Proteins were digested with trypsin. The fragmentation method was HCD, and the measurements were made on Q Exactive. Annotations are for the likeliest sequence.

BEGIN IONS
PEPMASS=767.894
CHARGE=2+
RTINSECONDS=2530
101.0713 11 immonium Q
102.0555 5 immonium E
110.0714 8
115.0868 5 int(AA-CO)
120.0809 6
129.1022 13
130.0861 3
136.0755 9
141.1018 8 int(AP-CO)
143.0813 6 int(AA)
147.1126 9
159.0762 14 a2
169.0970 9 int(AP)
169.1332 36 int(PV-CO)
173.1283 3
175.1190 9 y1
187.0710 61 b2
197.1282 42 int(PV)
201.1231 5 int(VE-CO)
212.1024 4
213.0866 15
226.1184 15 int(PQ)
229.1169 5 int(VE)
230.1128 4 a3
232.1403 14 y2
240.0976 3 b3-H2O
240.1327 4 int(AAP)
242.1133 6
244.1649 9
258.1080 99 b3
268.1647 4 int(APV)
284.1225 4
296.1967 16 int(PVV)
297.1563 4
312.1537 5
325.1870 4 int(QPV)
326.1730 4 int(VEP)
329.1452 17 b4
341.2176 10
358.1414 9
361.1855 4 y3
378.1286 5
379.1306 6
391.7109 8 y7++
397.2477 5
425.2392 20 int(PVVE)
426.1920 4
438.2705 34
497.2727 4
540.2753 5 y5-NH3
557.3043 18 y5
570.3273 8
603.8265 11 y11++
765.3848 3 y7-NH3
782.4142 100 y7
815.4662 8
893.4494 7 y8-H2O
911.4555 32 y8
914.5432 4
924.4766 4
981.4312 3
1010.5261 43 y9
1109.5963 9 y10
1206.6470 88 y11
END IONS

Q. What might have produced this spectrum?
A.
- DAAAPVVEPQPVEGR - confident

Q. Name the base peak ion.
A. Assignment for m/z 782.4142: y7, i.e. the last 7 residues (PQPVEGR), charge 1+.

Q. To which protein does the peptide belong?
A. Phosphate carrier protein, mitochondrial (Mpcp2, Q9XZE4), residues 24 to 38.

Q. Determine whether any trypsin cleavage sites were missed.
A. No missed sites.

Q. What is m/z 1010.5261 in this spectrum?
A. The peak at m/z 1010.5261 belongs to y9, i.e. the last 9 residues (VEPQPVEGR), charge 1+.